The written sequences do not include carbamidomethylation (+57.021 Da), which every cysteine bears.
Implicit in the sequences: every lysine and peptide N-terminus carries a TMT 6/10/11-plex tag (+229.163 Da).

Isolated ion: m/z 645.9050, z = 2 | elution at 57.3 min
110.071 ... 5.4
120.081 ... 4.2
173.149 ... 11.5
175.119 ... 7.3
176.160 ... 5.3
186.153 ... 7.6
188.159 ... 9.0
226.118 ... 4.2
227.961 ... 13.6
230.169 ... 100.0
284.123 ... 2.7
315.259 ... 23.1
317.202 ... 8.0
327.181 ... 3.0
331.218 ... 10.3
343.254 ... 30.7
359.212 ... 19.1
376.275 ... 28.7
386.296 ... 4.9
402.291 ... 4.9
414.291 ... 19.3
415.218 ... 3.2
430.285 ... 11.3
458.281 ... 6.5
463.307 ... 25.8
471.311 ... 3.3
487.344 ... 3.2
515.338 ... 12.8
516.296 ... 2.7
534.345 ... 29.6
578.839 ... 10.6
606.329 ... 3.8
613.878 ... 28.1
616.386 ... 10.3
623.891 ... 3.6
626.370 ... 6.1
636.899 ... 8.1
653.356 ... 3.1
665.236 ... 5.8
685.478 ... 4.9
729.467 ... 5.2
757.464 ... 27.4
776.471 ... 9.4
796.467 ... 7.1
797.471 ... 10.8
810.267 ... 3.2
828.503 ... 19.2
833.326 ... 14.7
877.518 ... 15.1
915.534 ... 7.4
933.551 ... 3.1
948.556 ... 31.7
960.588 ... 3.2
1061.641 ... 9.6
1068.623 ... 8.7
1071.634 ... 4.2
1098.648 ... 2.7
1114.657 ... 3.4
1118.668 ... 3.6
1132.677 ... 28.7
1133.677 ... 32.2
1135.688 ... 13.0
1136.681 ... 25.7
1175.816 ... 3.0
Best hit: LATEIASK (99%)
Mods: only the fixed ones | Chemical formula: C52[13C]8H105N11[15N]2O17 | Calculated monoisotopic mass: 1289.7960 Da | Precursor error: -0.5 ppm | Explained intensity: 51% | Protein match: Transcription factor BTF3 (bic, Q9U9Q7) | Protein positions: 116-123 | Taxon: Drosophila melanogaster | Residues whose order the peaks leave open: E4-I5
Marked peaks: whole tag at 230.169, a1 at 315.259, b1 at 343.254, y1 at 376.275, a2 at 386.296, b2 at 414.291, internal ATEI at 415.218, y2 at 463.307, a3 at 487.344, b3 at 515.338, y3 at 534.345, b4-H2O at 626.370, prec-H2O(2+) at 636.899, a5 at 729.467, b5 at 757.464, y5 at 776.471, b6 at 828.503, y6 at 877.518, b7 at 915.534, y7 at 948.556

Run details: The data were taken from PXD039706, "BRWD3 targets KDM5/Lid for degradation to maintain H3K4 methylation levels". Source species: Drosophila melanogaster. Proteins were subjected to digestion with trypsin. The instrument was Orbitrap Fusion, and the fragmentation method was HCD.